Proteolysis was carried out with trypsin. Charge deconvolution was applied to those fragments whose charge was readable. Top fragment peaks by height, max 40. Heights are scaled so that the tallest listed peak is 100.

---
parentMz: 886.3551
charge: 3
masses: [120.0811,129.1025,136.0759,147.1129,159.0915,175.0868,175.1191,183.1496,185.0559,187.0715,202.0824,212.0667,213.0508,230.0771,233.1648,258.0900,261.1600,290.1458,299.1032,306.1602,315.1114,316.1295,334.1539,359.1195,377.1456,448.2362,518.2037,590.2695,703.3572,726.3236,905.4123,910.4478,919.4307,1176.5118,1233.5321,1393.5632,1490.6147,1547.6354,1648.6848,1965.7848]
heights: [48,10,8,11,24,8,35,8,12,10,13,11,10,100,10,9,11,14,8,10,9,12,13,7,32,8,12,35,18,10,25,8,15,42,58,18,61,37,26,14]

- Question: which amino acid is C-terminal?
  R (arginine).

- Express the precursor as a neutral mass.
  Applying (m/z − 1.00728) × 3 yields 2656.043 Da.

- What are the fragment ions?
  175.1191 = y1, 290.1458 = y2, 590.2695 = y4, 703.3572 = y5, 919.4307 = y7, 1176.5118 = y9, 1233.5321 = y10, 1393.5632 = y11, 1490.6147 = y12, 1547.6354 = y13, 1648.6848 = y14, 1965.7848 = y17, 230.0771 = b2, 377.1456 = b3, 212.0667 = b2-H2O, 213.0508 = b2-NH3, 202.0824 = a2, 187.0715 = internal-GE, 258.0900 = internal-PC(cam), 306.1602 = internal-FW-CO, 315.1114 = internal-GPC(cam), 316.1295 = internal-WE, 334.1539 = internal-FW, 120.0811 = imm(F), 136.0759 = imm(Y), 159.0915 = imm(W)

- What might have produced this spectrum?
  DNFWEMGETGPC(cam)GPC(cam)SELHYDR (0.99)

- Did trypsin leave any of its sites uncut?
  It has none.